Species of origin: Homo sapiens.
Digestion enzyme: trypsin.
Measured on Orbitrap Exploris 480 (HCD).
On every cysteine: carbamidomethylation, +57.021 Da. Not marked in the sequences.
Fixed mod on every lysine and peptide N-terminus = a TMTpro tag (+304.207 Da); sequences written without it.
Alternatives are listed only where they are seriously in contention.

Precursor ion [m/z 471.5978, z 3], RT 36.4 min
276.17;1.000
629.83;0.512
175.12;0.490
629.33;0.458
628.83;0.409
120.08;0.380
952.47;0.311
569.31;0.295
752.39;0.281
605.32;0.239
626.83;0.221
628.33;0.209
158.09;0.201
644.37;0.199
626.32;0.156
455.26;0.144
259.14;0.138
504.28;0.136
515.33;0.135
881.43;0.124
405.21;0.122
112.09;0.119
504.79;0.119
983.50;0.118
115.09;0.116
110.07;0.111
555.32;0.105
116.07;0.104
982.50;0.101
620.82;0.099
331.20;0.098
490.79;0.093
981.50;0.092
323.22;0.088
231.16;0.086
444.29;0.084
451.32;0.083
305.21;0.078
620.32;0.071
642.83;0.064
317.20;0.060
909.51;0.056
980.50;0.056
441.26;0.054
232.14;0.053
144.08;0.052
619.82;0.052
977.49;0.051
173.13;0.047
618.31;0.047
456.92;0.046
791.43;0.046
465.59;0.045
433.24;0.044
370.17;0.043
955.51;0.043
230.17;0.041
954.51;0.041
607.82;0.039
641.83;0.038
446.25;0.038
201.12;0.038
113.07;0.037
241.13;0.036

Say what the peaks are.
mz,ion
175.12,y1+
276.17,y2+
405.21,y3+
504.28,y4+
605.32,y5+
752.39,y6+
881.43,y7+
952.47,y8+
231.16,b1++
331.20,b3++
909.51,b5+
455.26,b5++
504.79,b6++
569.31,b7++
158.09,y1-NH3+
259.14,y2-NH3+
515.33,b2-NH3+
644.37,b3-NH3+
791.43,b4-NH3+
446.25,b5-H2O++
465.59,parent-H2O+++
173.13,internal-TV-CO
201.12,internal-TV
112.09,immonium R-NH3
120.08,immonium F
305.21,whole tag

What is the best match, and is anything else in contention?
RAEFTVETR
Confidence: almost certain, 99%

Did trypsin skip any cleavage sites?
1, namely after R1.

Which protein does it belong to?
Filamin-A (FLNA, P21333), residues 301 to 309.

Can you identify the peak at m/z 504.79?
m/z 504.79 = b6++; the first 6 residues (RAEFTV), charge 2+.

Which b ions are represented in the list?
b1, b3, b5, b6 and b7.